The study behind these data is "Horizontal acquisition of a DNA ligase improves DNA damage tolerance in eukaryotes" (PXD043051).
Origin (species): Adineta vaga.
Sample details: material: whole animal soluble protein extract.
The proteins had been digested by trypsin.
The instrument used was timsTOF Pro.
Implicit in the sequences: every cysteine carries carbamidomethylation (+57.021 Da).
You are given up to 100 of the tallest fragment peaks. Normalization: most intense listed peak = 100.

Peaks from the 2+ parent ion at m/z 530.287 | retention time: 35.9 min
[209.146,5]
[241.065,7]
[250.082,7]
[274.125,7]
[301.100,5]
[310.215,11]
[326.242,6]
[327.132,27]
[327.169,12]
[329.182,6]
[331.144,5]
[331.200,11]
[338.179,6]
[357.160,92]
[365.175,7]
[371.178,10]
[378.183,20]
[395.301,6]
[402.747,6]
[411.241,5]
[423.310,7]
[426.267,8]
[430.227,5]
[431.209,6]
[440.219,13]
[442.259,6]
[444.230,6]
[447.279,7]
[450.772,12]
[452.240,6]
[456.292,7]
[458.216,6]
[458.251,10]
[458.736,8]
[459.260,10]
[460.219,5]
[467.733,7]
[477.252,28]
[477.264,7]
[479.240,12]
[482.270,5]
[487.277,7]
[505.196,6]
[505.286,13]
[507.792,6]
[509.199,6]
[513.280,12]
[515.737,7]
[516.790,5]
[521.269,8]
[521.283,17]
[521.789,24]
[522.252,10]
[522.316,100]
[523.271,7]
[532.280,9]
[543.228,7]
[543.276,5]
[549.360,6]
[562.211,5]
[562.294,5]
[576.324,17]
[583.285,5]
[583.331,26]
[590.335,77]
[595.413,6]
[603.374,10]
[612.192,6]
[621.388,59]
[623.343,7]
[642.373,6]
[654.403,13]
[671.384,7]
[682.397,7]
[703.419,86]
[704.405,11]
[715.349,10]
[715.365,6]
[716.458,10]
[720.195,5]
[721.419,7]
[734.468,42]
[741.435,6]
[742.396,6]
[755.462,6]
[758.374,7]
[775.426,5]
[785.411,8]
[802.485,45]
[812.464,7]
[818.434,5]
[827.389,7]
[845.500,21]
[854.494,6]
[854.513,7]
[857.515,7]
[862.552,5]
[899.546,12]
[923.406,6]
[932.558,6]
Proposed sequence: CPVILVACK
Certainty: 0.99
Chemical formula: C46H82N12O12S2
Theoretical neutral mass: 1058.5617 Da
Cleavages seen: 6 of 8
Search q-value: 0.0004
Order not shown by the fragments: A7-K9
Fragment matches:
  378.183 y3
  477.252 y4
  590.335 y5
  703.419 y6
  802.485 y7
  899.546 y8
  357.160 b3
  583.331 b5
  682.397 b6
  460.219 y4-NH3
  452.240 b4-H2O
  654.403 a6
  521.283 prec-H2O^2
  310.215 int. PVI
  331.144 int. VAC
  444.230 int. LVAC